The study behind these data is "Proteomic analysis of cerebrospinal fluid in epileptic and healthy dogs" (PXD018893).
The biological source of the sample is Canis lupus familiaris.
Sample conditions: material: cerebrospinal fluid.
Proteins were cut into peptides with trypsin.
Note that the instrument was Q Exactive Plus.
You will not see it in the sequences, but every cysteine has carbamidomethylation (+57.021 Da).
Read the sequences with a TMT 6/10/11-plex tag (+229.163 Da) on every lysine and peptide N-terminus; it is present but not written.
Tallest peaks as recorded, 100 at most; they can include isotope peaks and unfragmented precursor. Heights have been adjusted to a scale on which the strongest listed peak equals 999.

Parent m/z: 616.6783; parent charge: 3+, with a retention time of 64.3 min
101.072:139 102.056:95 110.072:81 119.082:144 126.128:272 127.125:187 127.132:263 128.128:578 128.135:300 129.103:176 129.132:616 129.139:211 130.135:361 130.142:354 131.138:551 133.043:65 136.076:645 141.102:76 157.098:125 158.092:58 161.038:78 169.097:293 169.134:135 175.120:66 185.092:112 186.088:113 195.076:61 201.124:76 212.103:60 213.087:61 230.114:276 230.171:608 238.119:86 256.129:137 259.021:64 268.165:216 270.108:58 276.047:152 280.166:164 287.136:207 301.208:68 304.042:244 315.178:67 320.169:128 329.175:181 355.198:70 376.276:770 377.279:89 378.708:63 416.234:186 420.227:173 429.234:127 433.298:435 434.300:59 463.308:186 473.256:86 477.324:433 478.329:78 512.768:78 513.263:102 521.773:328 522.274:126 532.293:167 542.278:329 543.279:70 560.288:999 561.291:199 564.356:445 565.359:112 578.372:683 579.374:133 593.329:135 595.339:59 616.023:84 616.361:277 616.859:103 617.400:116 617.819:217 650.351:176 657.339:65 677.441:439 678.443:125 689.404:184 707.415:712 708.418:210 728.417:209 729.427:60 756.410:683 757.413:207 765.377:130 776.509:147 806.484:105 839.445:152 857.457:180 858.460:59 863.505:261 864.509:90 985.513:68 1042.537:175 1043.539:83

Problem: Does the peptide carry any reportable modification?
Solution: No reportable modification.

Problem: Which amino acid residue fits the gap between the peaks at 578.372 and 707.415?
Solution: The observed gap, 129.043, agrees with the residue mass of glutamate (E), 129.043.

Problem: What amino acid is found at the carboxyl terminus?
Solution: Lysine (K)

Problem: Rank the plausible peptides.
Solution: {"ADGSPVTQGVETTK": "99%"}

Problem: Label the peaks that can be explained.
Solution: 376.276 is y_1, 477.324 is y_2, 578.372 is y_3, 707.415 is y_4, 806.484 is y_5, 863.505 is y_6, 301.208 is b_1, 416.234 is b_2, 473.256 is b_3, 560.288 is b_4, 657.339 is b_5, 756.410 is b_6, 857.457 is b_7, 985.513 is b_8, 1042.537 is b_9, 689.404 is y_4-H2O, 542.278 is b_4-H2O, 839.445 is b_7-H2O, 532.293 is a_4, 728.417 is a_6, 287.136 is internal-TQG, 101.072 is immonium Q, 102.056 is immonium E, 230.171 is intact tag, 126.128 is reporter, 127.125 is reporter, 127.132 is reporter, 128.128 is reporter, 128.135 is reporter, 129.132 is reporter, 129.139 is reporter, 130.135 is reporter, 130.142 is reporter, 131.138 is reporter, 377.279 is y_1 M+1, 478.329 is y_2 M+1, 543.279 is b_4-H2O M+1, 561.291 is b_4 M+1, 579.374 is y_3 M+1, 708.418 is y_4 M+1, 729.427 is a_6 M+1, 757.413 is b_6 M+1, 858.460 is b_7 M+1, 864.509 is y_6 M+1, 1043.539 is b_9 M+1

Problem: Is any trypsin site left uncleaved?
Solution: Count: 0.

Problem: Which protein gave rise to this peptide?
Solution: Ig-like domain-containing protein (A0A8C0SZ77), residues 148 to 161 (other genes whose proteins hold it: 11).